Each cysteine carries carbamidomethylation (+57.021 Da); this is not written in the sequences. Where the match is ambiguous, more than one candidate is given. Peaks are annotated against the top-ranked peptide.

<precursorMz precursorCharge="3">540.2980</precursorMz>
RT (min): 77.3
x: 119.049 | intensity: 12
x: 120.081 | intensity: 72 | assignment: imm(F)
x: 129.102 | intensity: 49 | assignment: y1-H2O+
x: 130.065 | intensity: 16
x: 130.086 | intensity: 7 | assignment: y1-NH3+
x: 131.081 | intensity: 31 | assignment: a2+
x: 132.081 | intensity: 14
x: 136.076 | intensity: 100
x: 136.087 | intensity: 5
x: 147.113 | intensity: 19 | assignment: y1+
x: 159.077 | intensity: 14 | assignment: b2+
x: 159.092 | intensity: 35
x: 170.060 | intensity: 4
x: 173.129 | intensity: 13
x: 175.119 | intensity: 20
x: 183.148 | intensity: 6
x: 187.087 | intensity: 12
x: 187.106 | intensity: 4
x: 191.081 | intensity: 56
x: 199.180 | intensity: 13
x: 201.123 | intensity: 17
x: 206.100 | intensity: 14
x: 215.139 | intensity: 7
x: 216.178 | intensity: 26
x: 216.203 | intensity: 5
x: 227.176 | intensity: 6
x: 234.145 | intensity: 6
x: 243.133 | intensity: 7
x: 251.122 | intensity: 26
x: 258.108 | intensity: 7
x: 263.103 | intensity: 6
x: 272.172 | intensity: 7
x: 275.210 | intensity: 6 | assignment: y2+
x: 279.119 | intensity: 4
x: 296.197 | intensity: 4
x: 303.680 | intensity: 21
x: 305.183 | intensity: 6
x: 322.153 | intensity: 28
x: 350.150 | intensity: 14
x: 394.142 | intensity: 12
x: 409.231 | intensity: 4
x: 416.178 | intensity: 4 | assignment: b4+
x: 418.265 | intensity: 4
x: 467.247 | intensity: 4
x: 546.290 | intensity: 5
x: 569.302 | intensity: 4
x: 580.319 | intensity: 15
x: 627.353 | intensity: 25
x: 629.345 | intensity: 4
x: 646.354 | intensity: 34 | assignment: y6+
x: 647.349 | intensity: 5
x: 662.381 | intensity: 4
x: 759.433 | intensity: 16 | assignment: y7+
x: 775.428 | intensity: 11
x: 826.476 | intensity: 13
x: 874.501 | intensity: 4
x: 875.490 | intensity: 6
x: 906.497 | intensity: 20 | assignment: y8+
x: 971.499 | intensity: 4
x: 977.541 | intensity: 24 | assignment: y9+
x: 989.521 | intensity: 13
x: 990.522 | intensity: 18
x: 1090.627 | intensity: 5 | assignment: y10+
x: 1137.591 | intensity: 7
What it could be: {"SAQEIIAFIGNAEKK": "very high, 99%"}
Modifications: none
Molecular formula: C72H119N19O23
Mass error: -0.3 ppm
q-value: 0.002
From protein: 2,3,4,5-tetrahydropyridine-2,6-dicarboxylate N-acetyltransferase (dapH, Q8DVY7)
Species: Streptococcus mutans
Neutral mass: 1617.872 Da
Specificity: one end was not made by the enzyme
Order not shown by the fragments: S1-A2, Q3-E4, G10-E13

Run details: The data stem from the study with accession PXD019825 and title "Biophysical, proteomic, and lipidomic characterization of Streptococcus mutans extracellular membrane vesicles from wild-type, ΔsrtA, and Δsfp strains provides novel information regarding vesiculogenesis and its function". Sample: Streptococcus mutans serotype C. Sample details: material: cytoplasmic membrane; medium: Terleckyj defined medium; genotype: wild type. The protease used was trypsin. Acquisition was done on Q Exactive HF.